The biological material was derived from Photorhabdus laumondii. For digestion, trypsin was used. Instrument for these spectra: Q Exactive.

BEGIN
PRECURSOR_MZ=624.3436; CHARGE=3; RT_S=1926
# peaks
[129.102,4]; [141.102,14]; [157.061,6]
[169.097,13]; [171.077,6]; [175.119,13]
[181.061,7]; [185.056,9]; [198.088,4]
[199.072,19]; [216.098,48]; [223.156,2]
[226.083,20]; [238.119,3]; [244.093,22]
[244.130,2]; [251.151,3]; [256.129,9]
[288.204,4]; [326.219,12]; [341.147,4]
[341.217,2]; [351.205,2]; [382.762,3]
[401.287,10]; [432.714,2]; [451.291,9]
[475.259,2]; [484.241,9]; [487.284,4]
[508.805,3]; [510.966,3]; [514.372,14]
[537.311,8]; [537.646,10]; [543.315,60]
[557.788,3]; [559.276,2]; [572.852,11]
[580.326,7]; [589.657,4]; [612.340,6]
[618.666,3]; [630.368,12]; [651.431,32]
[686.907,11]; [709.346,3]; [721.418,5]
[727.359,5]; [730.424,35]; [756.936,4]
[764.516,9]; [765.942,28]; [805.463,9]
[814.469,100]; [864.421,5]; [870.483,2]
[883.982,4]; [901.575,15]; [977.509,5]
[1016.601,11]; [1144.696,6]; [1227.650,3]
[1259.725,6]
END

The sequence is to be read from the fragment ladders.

Precursor neutral mass is 1870.009 Da (m/z 624.3436, charge state 3+).

Beginning at water plus a proton (19.018), read the y ions from the C-terminus:
y1 175.119: +156.101 = R
y2 288.204: +113.085 = L/I
y3 401.287: +113.083 = L/I
y4 514.372: +113.085 = L/I
y5 651.431: +137.059 = H
y6 764.516: +113.085 = L/I
y7 901.575: +137.059 = H
y8 1016.601: +115.026 = D
y9 1144.696: +128.095 = K
y10 1259.725: +115.029 = D
Subtracting the last y ion from MH+: 611.29 = residues left unassigned

b ions in order from the N-terminus, measured from a proton (1.007):
b2 244.093: +243.086 = a gap that fits D + Q, or E + N, or G + W (order open)
b3 341.147: +97.054 = P

Joining the ladders at b 341.147 and y 1259.725: 271.15 = residues left unassigned

What the steps support is [gap 243.086]P[gap 271.15]DKDHLHLLLR; they leave the rest open. I and L are not distinguished.

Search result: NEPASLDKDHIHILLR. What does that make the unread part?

243.086: NE, 243.086 by calculation
271.15: ASL, 271.153 by calculation
Total: 1870.006 Da calculated, 1870.009 Da from the precursor.

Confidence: very high
Fragment annotation: 175.119 is y1 | 288.204 is y2 | 401.287 is y3 | 514.372 is y4 | 651.431 is y5 | 326.219 is y5^2 | 764.516 is y6 | 382.762 is y6^2 | 901.575 is y7 | 451.291 is y7^2 | 1016.601 is y8 | 508.805 is y8^2 | 1144.696 is y9 | 572.852 is y9^2 | 1259.725 is y10 | 630.368 is y10^2 | 686.907 is y11^2 | 730.424 is y12^2 | 765.942 is y13^2 | 510.966 is y13^3 | 814.469 is y14^2 | 543.315 is y14^3 | 244.093 is b2 | 341.147 is b3 | 721.418 is y12-H2O^2 | 756.936 is y13-H2O^2 | 805.463 is y14-H2O^2 | 870.483 is y15-NH3^2 | 226.083 is b2-H2O | 727.359 is b13-NH3^2 | 216.098 is a2 | 618.666 is p-NH3^3 | 141.102 is int PA-CO | 169.097 is int PA | 223.156 is int HI-CO | 238.119 is int PAS-H2O | 244.130 is int DK | 251.151 is int HI | 256.129 is int PAS | 484.241 is int PASLD | 612.340 is int PASLDK